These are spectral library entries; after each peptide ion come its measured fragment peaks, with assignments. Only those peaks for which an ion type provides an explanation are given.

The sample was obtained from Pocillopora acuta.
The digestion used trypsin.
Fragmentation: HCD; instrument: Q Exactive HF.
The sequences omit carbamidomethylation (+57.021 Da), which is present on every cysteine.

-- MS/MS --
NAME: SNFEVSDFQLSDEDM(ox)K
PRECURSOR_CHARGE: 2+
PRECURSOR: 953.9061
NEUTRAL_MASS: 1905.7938
• 147.113; 25 y1
• 201.124; 13 internal LS
• 202.082; 100 b2
• 249.124; 13 internal FE-CO
• 276.135; 16 internal FQ
• 277.118; 46 internal FE
• 294.148; 29 y2
• 349.151; 56 b3
• 376.188; 16 internal FEV
• 391.160; 14 internal NFE
• 409.175; 15 y3
• 450.198; 12 a4
• 461.168; 25 b4-NH3
• 474.219; 12 y4-CH4SO
• 478.194; 59 b4
• 538.217; 19 y4
• 559.250; 12 b5-H2O
• 560.230; 17 b5-NH3
• 577.261; 16 b5
• 653.239; 19 y5
• 676.278; 24 y6-CH4SO
• 740.276; 49 y6
• 789.365; 19 y7-CH4SO
• 853.360; 37 y7
• 964.393; 16 y8-NH3
• 981.418; 13 y8
• 1064.490; 22 y9-CH4SO
• 1128.487; 27 y9
• 1179.516; 17 y10-CH4SO
• 1243.519; 20 y10
• 1266.545; 55 y11-CH4SO
• 1330.549; 68 y11
• 1365.616; 24 y12-CH4SO
• 1429.615; 28 y12
Estimated confidence: confident

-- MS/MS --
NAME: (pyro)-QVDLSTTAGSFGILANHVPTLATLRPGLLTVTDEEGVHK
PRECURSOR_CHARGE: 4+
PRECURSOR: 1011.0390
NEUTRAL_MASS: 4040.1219
• 284.171; 24 y2
• 298.140; 9 a3
• 326.135; 35 b3
• 411.224; 51 a4
• 439.219; 58 b4
• 508.240; 24 b5-H2O
• 526.251; 53 b5
• 609.289; 12 b6-H2O
• 698.344; 16 y6
• 710.336; 28 b7-H2O
• 781.372; 17 b8-H2O
• 914.423; 9 y8
• 927.843; 10 y26³⁺
• 968.522; 8 y18²⁺
• 984.551; 14 y28³⁺
• 1033.566; 15 y29³⁺
• 1062.565; 21 y30³⁺
• 1075.578; 9 y20²⁺
• 1081.586; 58 y31³⁺
• 1105.267; 44 y32³⁺
• 1115.127; 11 y21-H2O²⁺
• 1124.125; 100 y21²⁺
• 1138.949; 36 y33³⁺
• 1172.629; 37 y34³⁺
• 1201.638; 47 y35³⁺
• 1242.186; 14 y23²⁺
• 1299.207; 17 y24²⁺
• 1334.723; 27 y25²⁺
Estimated confidence: confident